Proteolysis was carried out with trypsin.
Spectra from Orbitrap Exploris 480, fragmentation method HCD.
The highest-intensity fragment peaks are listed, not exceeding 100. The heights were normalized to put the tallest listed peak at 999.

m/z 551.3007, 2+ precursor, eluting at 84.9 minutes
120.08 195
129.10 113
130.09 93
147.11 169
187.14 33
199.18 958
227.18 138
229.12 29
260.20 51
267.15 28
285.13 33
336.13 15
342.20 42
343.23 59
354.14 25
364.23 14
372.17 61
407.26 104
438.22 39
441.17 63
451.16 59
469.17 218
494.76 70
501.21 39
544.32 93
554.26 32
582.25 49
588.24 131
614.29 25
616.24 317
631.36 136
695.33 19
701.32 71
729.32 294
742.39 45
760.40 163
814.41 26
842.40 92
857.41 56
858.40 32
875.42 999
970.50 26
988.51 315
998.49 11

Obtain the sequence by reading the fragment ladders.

In neutral form, the 2+ precursor at m/z 551.3007 has a mass of 1100.587 Da.

For the y series, read from the C-terminus and start from water plus a proton (19.018):
y1 147.11: +128.09 = K
y2 260.20: +113.09 = L/I
y3 407.26: +147.06 = F
y4 544.32: +137.06 = H
y5 631.36: +87.04 = S
y6 760.40: +129.04 = E
y7 875.42: +115.02 = D
y8 988.51: +113.09 = L/I
Last y ion to MH+: 113.08 = L/I

Stepping through the b ions from the N-terminus, beginning from a proton (1.007):
b2 227.18: +226.17 = tentatively L/I + L/I
b3 342.20: +115.02 = D
b? 695.33: +353.13 = a gap of unknown composition
b? 842.40: +147.07 = F
Beyond the last b ion, up to the whole peptide (MH+, less water): 241.18 = a gap that could be K + L/I

Peptide match IIDESHFLK; calc. mass 1100.587 Da. The mass differences alone cannot distinguish L from I.

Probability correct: 99%
Identified fragments: immonium F (120.08); y1-H2O+ (129.10); y1-NH3+ (130.09); y1+ (147.11); a2+ (199.18); b2+ (227.18); int. ID (229.12); y2+ (260.20); int. HF (285.13); int. ESH-H2O (336.13); b3+ (342.20); int. ESH (354.14); int. SHF (372.17); y3+ (407.26); y7++ (438.22); int. DESH (469.17); y8++ (494.76); int. ESHF (501.21); y4+ (544.32); y5+ (631.36); b6+ (695.33); y6-H2O+ (742.39); y6+ (760.40); a7+ (814.41); b7+ (842.40); y7-H2O+ (857.41); y7-NH3+ (858.40); y7+ (875.42); y8-H2O+ (970.50); y8+ (988.51)